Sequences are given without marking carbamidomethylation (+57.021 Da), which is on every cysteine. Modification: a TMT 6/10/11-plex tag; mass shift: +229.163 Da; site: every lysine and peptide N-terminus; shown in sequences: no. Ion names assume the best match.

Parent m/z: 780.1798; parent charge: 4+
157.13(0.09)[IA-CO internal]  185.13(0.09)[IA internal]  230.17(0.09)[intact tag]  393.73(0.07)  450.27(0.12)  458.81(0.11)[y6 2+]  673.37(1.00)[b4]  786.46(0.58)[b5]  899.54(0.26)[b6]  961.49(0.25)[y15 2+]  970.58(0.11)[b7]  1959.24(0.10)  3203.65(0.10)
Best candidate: SLQDIIAILGMDELSEEDKLTVAR
Chance of being right: 0.90
Monoisotopic mass: 3116.7045 Da | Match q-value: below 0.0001 | Protein match: ATP synthase subunit beta (atp5f1b, A8WGC6) | Taxon: Danio rerio | Neutral mass: 3116.690 Da | Order not fixed by the main ion series: S1-D4, G10-D18, K19-R24

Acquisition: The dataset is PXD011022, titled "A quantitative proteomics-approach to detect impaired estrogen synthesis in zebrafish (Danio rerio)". Source organism: Danio rerio. Sample conditions: material: testis; time: 21 days exposure. Protease used: trypsin. Tandem mass spectra were obtained on Q Exactive.